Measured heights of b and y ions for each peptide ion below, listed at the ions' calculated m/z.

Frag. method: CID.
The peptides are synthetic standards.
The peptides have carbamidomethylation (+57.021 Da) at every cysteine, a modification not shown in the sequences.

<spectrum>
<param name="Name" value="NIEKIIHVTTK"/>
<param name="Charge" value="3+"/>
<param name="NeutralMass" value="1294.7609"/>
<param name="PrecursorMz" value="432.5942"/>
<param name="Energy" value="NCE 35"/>
<productMz>124.584 147.113 175.108 224.642 228.134 243.140 248.160 293.171 349.208 349.713 356.224 357.177 406.255 424.753 448.277 470.303 474.287 485.272 524.811 534.824 575.335 585.336 591.366 598.356 698.420 711.440 811.504 848.499 939.599 947.567</productMz>
<RelativeIntensity>1 2 1 1 12 3 1 9 10 10 1 3 13 7 13 12 4 1 1 100 8 11 14 4 4 2 5 1 1 1</RelativeIntensity>
<annotation>"y2++" "y1+" "y3++" "y4++" "b2+" "b4++" "y2+" "y5++" "y3+" "y6++" "b6++" "b3+" "y7++" "b7++" "y4+" "y8++" "b8++" "b4+" "b9++" "y9++" "b10++" "y5+" "y10++" "b5+" "y6+" "b6+" "y7+" "b7+" "y8+" "b8+"</annotation>
</spectrum>

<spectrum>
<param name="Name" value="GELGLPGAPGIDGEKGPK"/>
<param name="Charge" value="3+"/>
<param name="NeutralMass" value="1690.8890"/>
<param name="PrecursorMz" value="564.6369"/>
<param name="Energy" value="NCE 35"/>
<productMz>187.071 215.145 244.166 300.155 301.187 308.177 357.177 365.690 422.232 429.282 470.261 499.269 534.788 558.325 563.299 567.314 611.825 615.346 624.335 668.367 696.362 696.878 730.373 753.420 773.399 792.425 817.941 843.457 849.446 900.479 962.531 997.531 1068.568 1077.557 1263.622</productMz>
<RelativeIntensity>2 1 1 4 1 1 1 1 1 1 19 2 1 1 1 1 100 1 1 7 1 45 1 36 1 1 1 1 1 1 1 1 1 1 1</RelativeIntensity>
<annotation>"b2+" "y4++" "y2+" "b3+" "y3+" "y6++" "b4+" "y7++" "y8++" "y4+" "b5+" "y10++" "y11++" "y5+" "y12++" "b6+" "y13++" "y6+" "b7+" "y14++" "b15++" "y15++" "y7+" "y16++" "b17++" "b9+" "y17++" "y8+" "b10+" "y9+" "b11+" "y10+" "y11+" "b12+" "b14+"</annotation>
</spectrum>

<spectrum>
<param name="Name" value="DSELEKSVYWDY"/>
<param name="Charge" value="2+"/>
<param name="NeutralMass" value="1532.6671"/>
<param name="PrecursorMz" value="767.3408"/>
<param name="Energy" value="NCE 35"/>
<productMz>297.108 332.109 395.185 444.719 445.193 483.187 526.251 545.248 574.235 601.790 619.290 646.251 666.311 676.804 702.330 709.827 745.319 789.362 832.351 888.431 960.446 1051.494 1089.489 1202.573 1237.573 1331.615 1352.600</productMz>
<RelativeIntensity>35 6 1 1 9 41 1 1 21 2 15 66 2 53 7 1 11 12 11 88 20 100 17 7 75 1 16</RelativeIntensity>
<annotation>"y2+" "b3+" "b7++" "b8++" "b4+" "y3+" "b9++" "y8++" "b5+" "y9++" "b10++" "y4+" "y10++" "b11++" "b6+" "y11++" "y5+" "b7+" "y6+" "b8+" "y7+" "b9+" "y8+" "y9+" "b10+" "y10+" "b11+"</annotation>
</spectrum>

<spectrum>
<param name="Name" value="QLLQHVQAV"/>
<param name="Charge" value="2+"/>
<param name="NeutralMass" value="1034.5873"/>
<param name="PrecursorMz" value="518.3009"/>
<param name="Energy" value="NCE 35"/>
<productMz>189.123 242.150 277.158 317.182 341.188 355.234 360.214 397.730 416.250 424.243 454.272 459.761 483.293 553.309 620.352 681.368 719.420 794.452 847.478 907.536 918.516</productMz>
<RelativeIntensity>32 15 1 9 1 6 3 7 15 39 6 100 6 15 4 12 14 29 23 2 4</RelativeIntensity>
<annotation>"y2+" "b2+" "y5++" "y3+" "y6++" "b3+" "b6++" "y7++" "y4+" "b7++" "y8++" "b8++" "b4+" "y5+" "b5+" "y6+" "b6+" "y7+" "b7+" "y8+" "b8+"</annotation>
</spectrum>

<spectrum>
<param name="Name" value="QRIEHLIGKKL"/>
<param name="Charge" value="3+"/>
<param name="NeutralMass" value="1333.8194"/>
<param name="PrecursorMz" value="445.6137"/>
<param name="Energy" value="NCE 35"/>
<productMz>132.102 143.087 199.629 223.160 260.197 264.150 279.702 285.167 332.680 336.244 388.292 389.222 398.251 404.774 445.764 469.295 474.275 525.837 527.294 538.322 558.397 602.370 664.353 671.481 777.437 808.540 890.521 947.542 1075.637</productMz>
<RelativeIntensity>8 1 2 1 22 1 6 4 62 28 24 100 3 16 3 2 4 2 18 35 75 47 45 21 11 1 4 1 1</RelativeIntensity>
<annotation>"y1+" "b2++" "b3++" "y4++" "y2+" "b4++" "y5++" "b2+" "b5++" "y6++" "y3+" "b6++" "b3+" "y7++" "b7++" "y8++" "b8++" "y9++" "b4+" "b9++" "y5+" "b10++" "b5+" "y6+" "b6+" "y7+" "b7+" "b8+" "b9+"</annotation>
</spectrum>

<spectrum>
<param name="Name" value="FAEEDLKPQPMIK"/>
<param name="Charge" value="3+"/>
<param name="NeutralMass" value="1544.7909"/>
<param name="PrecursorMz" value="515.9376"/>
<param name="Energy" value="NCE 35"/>
<productMz>147.113 219.113 244.649 260.197 308.678 348.155 357.204 391.237 417.206 421.252 477.198 477.794 488.290 529.761 535.307 578.288 592.225 599.829 616.349 664.350 699.869 700.350 705.309 713.401 833.404 841.496 930.457 954.581 1069.607 1286.609</productMz>
<RelativeIntensity>1 9 1 1 1 3 4 1 1 3 2 19 2 1 6 1 7 19 1 100 19 12 2 11 1 1 1 1 1 1</RelativeIntensity>
<annotation>"y1+" "b2+" "y4++" "y2+" "y5++" "b3+" "y6++" "y3+" "b7++" "y7++" "b4+" "y8++" "y4+" "b9++" "y9++" "b10++" "b5+" "y10++" "y5+" "y11++" "y12++" "b12++" "b6+" "y6+" "b7+" "y7+" "b8+" "y8+" "y9+" "b11+"</annotation>
</spectrum>